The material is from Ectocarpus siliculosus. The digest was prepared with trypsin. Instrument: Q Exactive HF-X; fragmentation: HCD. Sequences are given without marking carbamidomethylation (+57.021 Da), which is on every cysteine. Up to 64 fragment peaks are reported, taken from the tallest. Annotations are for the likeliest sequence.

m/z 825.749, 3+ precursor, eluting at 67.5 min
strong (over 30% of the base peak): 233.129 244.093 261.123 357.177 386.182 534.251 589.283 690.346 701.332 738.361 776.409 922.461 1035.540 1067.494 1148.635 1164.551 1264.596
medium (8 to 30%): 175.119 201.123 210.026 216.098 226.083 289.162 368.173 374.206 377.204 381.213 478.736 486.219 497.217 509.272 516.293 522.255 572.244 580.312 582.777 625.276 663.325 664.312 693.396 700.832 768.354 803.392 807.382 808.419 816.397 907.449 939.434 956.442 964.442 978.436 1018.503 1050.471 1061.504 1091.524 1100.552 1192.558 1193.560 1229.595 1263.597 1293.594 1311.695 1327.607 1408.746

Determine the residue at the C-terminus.
Lysine (K).

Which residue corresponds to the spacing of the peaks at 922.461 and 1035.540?
Taking the difference yields 113.079, in agreement with leucine or isoleucine (L/I), residue mass 113.084.

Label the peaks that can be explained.
381.21 y3 +AYK, 509.27 y5 +GA, 580.31 y6 +A, 693.40 y7 +L, 808.42 y8 +D, 922.46 y9 +N, 1035.54 y10 +I, 1148.64 y11 +I, 1311.70 y12 +Y, 1408.75 y13 +P, 368.17 b3 +MVH, 497.22 b4 +E, 625.28 b5 +Q, 738.36 b6 +L, 939.43 b8 +SN, 1067.49 b9 +Q, 534.25 b9++, 1164.55 b10 +P, 582.78 b10++, 1327.61 b11 +Y, 664.31 b11++, 807.38 b7-H2O, 1050.47 b9-NH3, 201.12 LS internal, 233.13 PY-CO internal, 261.12 PY internal, 357.18 DLAG internal, 374.21 PYI internal

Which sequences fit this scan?
MVHEQLSNQPYIINDLAGAAYK [almost certain, 99%]

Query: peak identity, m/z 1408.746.
m/z 1408.746 is y13: the last 13 residues (PYIINDLAGAAYK), charge 1+.

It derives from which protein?
Light harvesting complex protein (LHCP6, D7FNP8), residues 156 to 177.